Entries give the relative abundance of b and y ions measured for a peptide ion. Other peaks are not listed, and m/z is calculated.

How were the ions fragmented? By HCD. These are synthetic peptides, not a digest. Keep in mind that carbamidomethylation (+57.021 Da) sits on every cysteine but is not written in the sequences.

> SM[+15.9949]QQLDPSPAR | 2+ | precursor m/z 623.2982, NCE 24
175.119	3	y1
235.075	25	b2
343.209	13	y3
363.133	13	b3
430.241	3	y4
491.192	22	b4
506.265	13	y9 2+
527.294	100	y5
579.782	5	y10 2+
604.276	23	b5
642.321	46	y6
719.303	28	b6
755.405	30	y7
883.463	18	y8
903.388	5	b8
1011.522	28	y9
1071.478	1	b10

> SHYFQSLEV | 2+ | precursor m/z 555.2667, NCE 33
118.086	69	y1
225.098	66	b2
247.129	10	y2
332.148	10	b5 2+
388.162	91	b3
535.230	44	b4
663.289	49	b5
750.321	100	b6
863.405	22	b7
992.447	15	b8

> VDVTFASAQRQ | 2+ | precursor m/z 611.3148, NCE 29
147.076	4	y1
215.103	42	b2
303.178	10	y2
314.171	25	b3
404.209	4	y7 2+
415.219	20	b4
431.236	14	y3
454.733	3	y8 2+
502.273	25	y4
504.267	2	y9 2+
538.280	1	b10 2+
562.287	5	b5
589.305	73	y5
633.324	3	b6
660.342	100	y6
720.356	1	b7
791.393	1	b8
807.411	81	y7
908.458	70	y8
1007.527	15	y9
1075.553	3	b10
1122.554	10	y10

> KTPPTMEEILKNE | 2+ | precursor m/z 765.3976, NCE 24
148.060	2	y1
230.150	9	b2
262.103	9	y2
390.198	8	y3
503.282	4	y4
634.850	5	b11 2+
650.826	100	y11 2+
691.871	10	b12 2+
701.350	7	y12 2+
914.429	2	b8
1027.513	5	b9
1140.597	10	b10
1203.593	3	y10
1268.692	3	b11
1300.645	11	y11

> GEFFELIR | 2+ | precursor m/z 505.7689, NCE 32
175.119	19	y1
187.071	40	b2
288.203	12	y2
334.140	13	b3
339.203	4	y5 2+
401.287	32	y3
412.737	4	y6 2+
530.330	87	y4
677.398	100	y5
824.466	71	y6

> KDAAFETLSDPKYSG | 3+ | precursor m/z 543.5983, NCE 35
163.071	12	y2
244.129	12	b2
267.140	2	b5 2+
276.145	13	y5 2+
315.166	7	b3
326.135	6	y3
331.661	2	b6 2+
382.185	3	b7 2+
386.203	16	b4
454.230	15	y4
482.243	1	b9 2+
533.272	34	b5
551.282	100	y5
662.314	26	b6
666.309	7	y6
753.341	22	y7
763.362	35	b7
866.425	4	y8
876.446	5	b8
967.473	2	y9
1078.505	4	b10